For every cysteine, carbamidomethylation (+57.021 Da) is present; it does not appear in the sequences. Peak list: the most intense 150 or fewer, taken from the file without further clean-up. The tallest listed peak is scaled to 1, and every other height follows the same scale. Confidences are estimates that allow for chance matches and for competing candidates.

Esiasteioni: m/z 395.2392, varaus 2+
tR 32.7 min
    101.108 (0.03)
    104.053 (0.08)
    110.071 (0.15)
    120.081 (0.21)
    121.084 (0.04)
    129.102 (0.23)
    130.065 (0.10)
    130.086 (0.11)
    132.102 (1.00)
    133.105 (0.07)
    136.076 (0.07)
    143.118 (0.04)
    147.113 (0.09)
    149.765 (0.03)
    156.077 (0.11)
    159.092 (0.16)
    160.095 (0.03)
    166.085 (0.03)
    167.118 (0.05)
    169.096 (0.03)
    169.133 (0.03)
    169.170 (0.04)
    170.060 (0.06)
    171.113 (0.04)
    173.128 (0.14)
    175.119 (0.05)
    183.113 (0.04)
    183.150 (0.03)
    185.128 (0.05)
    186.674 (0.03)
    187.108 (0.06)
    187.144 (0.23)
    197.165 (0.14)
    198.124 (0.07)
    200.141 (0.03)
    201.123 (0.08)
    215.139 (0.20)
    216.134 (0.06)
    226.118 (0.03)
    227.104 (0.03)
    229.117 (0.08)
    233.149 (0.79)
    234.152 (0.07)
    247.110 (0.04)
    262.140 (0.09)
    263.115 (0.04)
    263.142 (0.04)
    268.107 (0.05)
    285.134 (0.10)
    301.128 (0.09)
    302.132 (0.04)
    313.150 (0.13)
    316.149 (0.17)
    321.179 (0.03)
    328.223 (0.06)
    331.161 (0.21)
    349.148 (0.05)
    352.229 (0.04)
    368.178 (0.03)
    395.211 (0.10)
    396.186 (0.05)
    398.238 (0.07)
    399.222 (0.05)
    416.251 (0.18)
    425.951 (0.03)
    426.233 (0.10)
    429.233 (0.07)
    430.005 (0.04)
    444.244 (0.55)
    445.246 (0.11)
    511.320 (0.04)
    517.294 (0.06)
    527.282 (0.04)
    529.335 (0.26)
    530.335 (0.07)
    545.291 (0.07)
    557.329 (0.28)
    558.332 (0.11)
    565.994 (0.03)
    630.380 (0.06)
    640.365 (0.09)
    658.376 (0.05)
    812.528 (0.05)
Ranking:
* KSDIITL 98%
PTMs: none
Chemical formula: C35H64N8O12
Precursor mass error: -0.7 ppm
Matched intensity: 56%
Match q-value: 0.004
Stretches of unproven order: K1-S2
Fragment matches: 101.108 a1, 132.102 y1, 133.105 y1+i, 198.124 b2-18, 201.123 internal DI-28, 215.139 y2-18, 216.134 b2, 229.117 internal DI, 233.149 y2, 234.152 y2+i, 313.150 b3-18, 316.149 internal SDI, 321.179 b6-17^2, 328.223 y3-18, 331.161 b3, 416.251 a4, 426.233 b4-18, 429.233 internal SDII, 444.244 b4, 445.246 b4+i, 529.335 a5, 530.335 a5+i, 557.329 b5, 558.332 b5+i, 630.380 a6, 640.365 b6-18, 658.376 b6

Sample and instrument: Digestion enzyme: trypsin. Instrument: Q Exactive HF (fragmentation by HCD).